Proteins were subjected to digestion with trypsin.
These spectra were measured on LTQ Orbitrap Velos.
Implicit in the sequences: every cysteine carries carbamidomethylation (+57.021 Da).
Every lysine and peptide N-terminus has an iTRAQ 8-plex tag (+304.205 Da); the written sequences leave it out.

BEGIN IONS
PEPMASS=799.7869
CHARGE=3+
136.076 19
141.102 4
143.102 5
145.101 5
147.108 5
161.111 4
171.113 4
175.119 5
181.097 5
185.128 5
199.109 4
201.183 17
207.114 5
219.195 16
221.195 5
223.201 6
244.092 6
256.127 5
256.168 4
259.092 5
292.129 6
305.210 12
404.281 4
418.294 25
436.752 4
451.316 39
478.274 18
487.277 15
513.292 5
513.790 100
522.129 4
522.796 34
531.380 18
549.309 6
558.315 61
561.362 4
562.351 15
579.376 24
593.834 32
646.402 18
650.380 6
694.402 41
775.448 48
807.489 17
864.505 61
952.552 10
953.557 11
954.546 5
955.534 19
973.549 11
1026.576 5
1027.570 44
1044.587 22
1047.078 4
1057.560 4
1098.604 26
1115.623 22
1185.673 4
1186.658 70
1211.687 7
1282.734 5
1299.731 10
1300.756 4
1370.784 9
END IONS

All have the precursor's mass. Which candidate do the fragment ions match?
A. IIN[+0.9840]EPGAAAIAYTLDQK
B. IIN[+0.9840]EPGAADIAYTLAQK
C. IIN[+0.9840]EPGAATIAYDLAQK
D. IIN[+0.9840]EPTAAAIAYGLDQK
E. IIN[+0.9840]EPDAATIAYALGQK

D fits best.

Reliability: 99%
Peak assignments: 136.076 Imm-Y; 171.113 internal GL; 181.097 internal PT-H2O; 185.128 internal AI; 199.109 internal PT; 244.092 internal DQ; 292.129 internal AYG; 305.210 whole tag; 418.294 b1; 451.316 y1; 531.380 b2; 561.362 y2-H2O; 562.351 y2-NH3; 579.376 y2; 646.402 b3; 694.402 y3; 775.448 b4; 807.489 y4; 864.505 y5; 955.534 b6-H2O; 973.549 b6; 1026.576 b7-H2O; 1027.570 y6; 1044.587 b7; 1098.604 y7; 1115.623 b8; 1186.658 b9; 1211.687 y8; 1282.734 y9; 1299.731 b10; 1370.784 b11